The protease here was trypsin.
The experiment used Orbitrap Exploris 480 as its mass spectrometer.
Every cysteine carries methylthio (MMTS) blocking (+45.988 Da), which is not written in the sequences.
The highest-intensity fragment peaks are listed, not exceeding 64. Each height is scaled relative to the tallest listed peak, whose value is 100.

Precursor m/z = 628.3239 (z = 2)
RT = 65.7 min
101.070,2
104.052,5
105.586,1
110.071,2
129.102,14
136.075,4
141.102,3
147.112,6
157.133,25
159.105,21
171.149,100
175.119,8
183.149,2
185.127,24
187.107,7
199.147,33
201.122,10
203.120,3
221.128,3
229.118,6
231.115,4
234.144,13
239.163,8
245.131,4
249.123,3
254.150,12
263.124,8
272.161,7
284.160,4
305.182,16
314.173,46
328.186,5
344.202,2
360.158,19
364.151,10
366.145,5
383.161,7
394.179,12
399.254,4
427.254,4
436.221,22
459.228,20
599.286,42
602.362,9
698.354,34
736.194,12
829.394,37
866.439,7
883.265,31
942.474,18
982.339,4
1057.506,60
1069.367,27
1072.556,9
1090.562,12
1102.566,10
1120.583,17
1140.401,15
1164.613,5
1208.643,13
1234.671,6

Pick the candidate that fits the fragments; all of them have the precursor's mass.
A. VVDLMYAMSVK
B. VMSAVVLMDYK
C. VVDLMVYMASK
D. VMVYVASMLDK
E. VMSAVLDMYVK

The answer is C.

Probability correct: 99%
Peak annotations: 104.052 immonium M, 129.102 y1-H2O, 136.075 immonium Y, 147.112 y1, 171.149 a2, 199.147 b2, 201.122 int DL-CO, 203.120 int MV-CO, 229.118 int DL, 231.115 int MV, 234.144 y2, 245.131 int LM, 305.182 y3, 314.173 b3, 328.186 int VDL, 344.202 int LMV, 360.158 int DLM, 366.145 int YMA, 394.179 int MVY, 427.254 b4, 436.221 y4, 459.228 int VDLM, 599.286 y5, 698.354 y6, 829.394 y7, 942.474 y8, 1057.506 y9